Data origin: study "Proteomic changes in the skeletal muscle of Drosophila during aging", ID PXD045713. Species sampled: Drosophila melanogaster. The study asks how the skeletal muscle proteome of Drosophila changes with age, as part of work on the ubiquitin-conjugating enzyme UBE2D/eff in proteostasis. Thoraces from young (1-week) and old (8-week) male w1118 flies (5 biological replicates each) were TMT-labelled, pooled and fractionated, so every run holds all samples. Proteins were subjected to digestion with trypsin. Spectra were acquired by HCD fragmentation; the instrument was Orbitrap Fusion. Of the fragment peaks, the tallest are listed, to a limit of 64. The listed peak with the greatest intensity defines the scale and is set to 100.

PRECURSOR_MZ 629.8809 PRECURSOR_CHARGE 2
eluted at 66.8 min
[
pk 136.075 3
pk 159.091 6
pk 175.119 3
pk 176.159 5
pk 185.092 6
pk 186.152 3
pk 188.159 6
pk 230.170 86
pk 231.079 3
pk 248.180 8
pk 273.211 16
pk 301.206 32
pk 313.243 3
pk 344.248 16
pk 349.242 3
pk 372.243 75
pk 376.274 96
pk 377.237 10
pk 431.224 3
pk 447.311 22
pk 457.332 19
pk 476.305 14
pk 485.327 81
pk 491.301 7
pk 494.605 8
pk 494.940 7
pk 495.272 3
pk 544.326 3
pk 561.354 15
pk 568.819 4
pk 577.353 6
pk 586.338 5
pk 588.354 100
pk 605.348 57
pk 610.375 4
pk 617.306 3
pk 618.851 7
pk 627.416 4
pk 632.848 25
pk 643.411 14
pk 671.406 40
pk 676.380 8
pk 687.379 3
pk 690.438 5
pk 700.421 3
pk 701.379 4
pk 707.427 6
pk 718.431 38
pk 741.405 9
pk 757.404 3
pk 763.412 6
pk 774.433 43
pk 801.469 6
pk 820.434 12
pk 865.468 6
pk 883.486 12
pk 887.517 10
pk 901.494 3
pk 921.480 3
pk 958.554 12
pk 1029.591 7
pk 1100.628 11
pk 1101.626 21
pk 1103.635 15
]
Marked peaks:
376.274: y1 +K[TMT6plex]
491.301: y2 +D
588.354: y3 +P
774.433: y4 +W
887.517: y5 +I
958.554: y6 +A
301.206: b1 +[TMT6plex]-A
372.243: b2 +A
485.327: b3 +I
671.406: b4 +W
883.486: b6 +PD
757.404: y4-NH3
865.468: b6-H2O
273.211: a1
344.248: a2
457.332: a3
643.411: a4
159.091: Imm-W
230.170: cleaved tag
Peptide matches:
1. [TMT6plex]-AAIWPDK[TMT6plex], almost certain
Mods: a TMT 6/10/11-plex tag on the N-terminus and a TMT 6/10/11-plex tag on K7 | Calculated mass: 1257.7487 Da | Error: -1.2 ppm | Intensity explained: 63% | Bonds covered: 6 of 6 | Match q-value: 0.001 | Species: Drosophila melanogaster | Precursor neutral mass: 1257.747 Da | Order not fixed by the main ion series: none